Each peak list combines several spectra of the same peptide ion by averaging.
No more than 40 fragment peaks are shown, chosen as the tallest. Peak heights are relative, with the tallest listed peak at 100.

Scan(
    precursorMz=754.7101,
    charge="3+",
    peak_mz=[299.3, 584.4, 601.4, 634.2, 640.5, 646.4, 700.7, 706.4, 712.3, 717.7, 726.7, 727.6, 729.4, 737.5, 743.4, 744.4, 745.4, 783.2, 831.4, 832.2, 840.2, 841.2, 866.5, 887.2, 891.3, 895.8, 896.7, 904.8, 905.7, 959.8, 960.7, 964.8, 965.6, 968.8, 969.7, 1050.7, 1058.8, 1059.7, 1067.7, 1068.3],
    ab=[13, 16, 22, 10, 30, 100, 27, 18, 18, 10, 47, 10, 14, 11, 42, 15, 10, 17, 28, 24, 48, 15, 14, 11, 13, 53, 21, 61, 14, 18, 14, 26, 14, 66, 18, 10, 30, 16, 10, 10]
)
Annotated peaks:
ion	m/z
y5+	601.4
y6+	729.4
y7+	866.5
y11++	634.2
y13++	726.7
y14++	783.2
y15++	840.2
y16++	904.8
y17++	968.8
y17+++	646.4
b16++	964.8
b18++	1058.8
b18+++	706.4
y17-H2O++	959.8
a2+	299.3
Hits: {"YYKENLGQGIMVHKHEGMK": 0.99}
Mods: none | Formula: C100H156N28O28S2 | Monoisotopic mass: 2261.1085 Da | Matched intensity: 52% | Species: Rattus norvegicus | Stretches of unproven order: G7-Q8, G9-V12, H15-E16, G17-M18

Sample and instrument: The biological material was derived from Rattus norvegicus. The method of fragmentation was CID. Fragment m/z values are accurate only to about 0.5.